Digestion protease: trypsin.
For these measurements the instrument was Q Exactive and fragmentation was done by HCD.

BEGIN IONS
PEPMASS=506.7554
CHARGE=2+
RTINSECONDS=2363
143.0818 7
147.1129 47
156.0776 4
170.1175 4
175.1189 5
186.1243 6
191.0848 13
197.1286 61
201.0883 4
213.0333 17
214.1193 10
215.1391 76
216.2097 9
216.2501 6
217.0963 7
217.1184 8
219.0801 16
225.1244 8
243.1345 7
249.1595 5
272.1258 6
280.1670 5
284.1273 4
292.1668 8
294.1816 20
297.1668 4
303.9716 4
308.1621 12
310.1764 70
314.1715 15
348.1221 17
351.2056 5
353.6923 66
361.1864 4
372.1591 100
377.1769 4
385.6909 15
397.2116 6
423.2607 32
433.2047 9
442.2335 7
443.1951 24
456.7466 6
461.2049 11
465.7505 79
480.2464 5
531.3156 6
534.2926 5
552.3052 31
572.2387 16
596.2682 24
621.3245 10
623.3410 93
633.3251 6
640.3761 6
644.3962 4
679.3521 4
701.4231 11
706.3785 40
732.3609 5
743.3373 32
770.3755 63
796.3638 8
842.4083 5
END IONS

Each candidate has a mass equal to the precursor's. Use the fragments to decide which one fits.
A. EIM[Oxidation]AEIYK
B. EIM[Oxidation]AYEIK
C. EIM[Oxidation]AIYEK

Option: A; peptide: EIM[Oxidation]AEIYK. Ion types: b and y; matched: 10 for A, 8 for B and 8 for C.

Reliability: 99%
What each peak is: 147.11 y1 | 191.08 internal M[Oxidation]A-CO | 201.09 internal AE | 215.14 a2 | 219.08 internal M[Oxidation]A | 225.12 b2-H2O | 243.13 b2 | 292.17 y2-H2O | 310.18 y2 | 314.17 internal AEI | 348.12 internal M[Oxidation]AE | 353.69 y6-CH4SO^2 | 372.16 b3-H2O | 377.18 y6-NH3^2 | 385.69 y6^2 | 397.21 b4-CH4SO | 423.26 y3 | 442.23 y7^2 | 443.20 b4-H2O | 461.20 b4 | 534.29 y4-H2O | 552.31 y4 | 572.24 b5-H2O | 623.34 y5 | 706.38 y6-CH4SO | 770.38 y6
Likely co-fragmented peptide: GDVFYEER/2 at m/z 507.73, with 175.12 y1 | 272.13 b3 | 433.20 y3 | 596.27 y4 | 743.34 y5 | 842.41 y6